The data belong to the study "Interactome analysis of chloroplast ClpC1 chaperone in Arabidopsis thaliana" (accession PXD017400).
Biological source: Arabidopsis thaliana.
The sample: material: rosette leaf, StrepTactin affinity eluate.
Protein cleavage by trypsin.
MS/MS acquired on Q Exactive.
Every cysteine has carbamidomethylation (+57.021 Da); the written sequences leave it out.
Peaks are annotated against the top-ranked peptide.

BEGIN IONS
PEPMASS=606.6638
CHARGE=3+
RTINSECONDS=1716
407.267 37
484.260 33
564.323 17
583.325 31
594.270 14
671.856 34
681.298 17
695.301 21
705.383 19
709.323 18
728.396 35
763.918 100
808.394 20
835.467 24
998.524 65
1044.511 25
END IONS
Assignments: 407.267 y3, 835.467 y7, 998.524 y8, 671.856 y11²⁺, 728.396 y12²⁺, 763.918 y13²⁺
Candidate: YKALSEKYDDVVFLK
Probability correct: 90%
Modifications: none
Molecular formula: C86H132N18O25
Mass error: +4.7 ppm
Matched intensity: 58%
Residues the ladder does not order: Y1-K2, S5-K7, D9-V12, F13-K15